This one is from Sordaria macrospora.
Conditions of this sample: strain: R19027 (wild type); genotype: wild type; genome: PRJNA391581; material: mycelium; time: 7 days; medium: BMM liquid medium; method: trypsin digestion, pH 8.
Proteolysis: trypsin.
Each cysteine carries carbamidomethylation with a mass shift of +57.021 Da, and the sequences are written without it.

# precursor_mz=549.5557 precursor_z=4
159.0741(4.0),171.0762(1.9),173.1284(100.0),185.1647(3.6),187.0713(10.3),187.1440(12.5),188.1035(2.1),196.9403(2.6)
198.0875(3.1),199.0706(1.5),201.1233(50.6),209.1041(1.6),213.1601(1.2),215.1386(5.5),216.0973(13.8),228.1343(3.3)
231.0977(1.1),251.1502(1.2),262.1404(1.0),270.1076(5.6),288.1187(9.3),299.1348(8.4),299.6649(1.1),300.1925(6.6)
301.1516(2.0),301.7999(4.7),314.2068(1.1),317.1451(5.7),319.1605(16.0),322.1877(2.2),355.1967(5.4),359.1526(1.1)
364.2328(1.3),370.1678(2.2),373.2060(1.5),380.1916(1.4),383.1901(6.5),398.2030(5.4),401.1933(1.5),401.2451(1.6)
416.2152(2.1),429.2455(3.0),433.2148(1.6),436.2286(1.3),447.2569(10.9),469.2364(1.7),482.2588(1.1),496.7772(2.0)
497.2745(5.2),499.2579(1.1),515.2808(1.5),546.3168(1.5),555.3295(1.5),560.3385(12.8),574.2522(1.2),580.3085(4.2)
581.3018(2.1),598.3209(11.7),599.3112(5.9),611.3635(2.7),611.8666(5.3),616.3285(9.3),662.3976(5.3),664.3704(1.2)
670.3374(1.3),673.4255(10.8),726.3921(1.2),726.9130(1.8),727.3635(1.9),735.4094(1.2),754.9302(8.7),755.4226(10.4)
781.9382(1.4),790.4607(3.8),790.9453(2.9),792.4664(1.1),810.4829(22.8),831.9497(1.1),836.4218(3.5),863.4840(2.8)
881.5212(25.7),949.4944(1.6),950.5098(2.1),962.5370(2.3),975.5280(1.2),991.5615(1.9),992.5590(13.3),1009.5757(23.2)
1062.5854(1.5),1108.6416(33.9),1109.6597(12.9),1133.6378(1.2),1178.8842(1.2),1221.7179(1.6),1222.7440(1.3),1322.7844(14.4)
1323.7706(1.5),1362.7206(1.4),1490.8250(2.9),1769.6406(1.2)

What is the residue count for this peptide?
The peptide is 21 residues long.

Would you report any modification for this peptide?
Modifications to report: none.

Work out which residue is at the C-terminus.
That is lysine (K).

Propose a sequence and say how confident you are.
SLVTNTAGETIVQAHIIKGDK (0.99)

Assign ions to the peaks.
- y2, 262.14
- y3, 319.16
- y4, 447.26
- y5, 560.34
- y6, 673.43
- y7, 810.48
- y8, 881.52
- y9, 1009.58
- y10, 1108.64
- y11, 1221.72
- y11++, 611.36
- y12, 1322.78
- y14++, 754.93
- b2, 201.12
- b3, 300.19
- b4, 401.25
- b5, 515.28
- b6, 616.33
- y3-H2O, 301.15
- y4-H2O, 429.25
- y7-H2O, 792.47
- y9-H2O, 991.56
- y9-NH3, 992.56
- y9-NH3++, 496.78
- y10-NH3++, 546.32
- y14-H2O, 1490.83
- y15-NH3++, 781.94
- y16-H2O++, 831.95
- b5-H2O, 497.27
- b6-H2O, 598.32
- b6-NH3, 599.31
- b7-NH3, 670.34
- b8-NH3, 727.36
- a2, 173.13
- internal LV-CO, 185.16
- internal GE, 187.07
- internal TI-CO, 187.14
- internal TN-CO, 188.10
- internal TN-H2O, 198.09
- internal AH, 209.10
- internal LV, 213.16
- internal TI, 215.14
- internal TN, 216.10
- internal VQ, 228.13
- internal ET, 231.10
- internal HI, 251.15
- internal GET-H2O, 270.11
- internal GET, 288.12
- internal TNT-H2O, 299.13
- internal LVT, 314.21
- internal TNT, 317.15
- internal AHI, 322.19
- internal HII, 364.23
- internal VTNT, 416.22
- internal VQAH, 436.23

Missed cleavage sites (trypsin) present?
1, after K18.

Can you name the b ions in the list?
b2, b3, b4, b5 and b6.

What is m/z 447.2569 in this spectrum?
For m/z 447.2569, the assignment is y4: the last 4 residues (KGDK), charge 1+.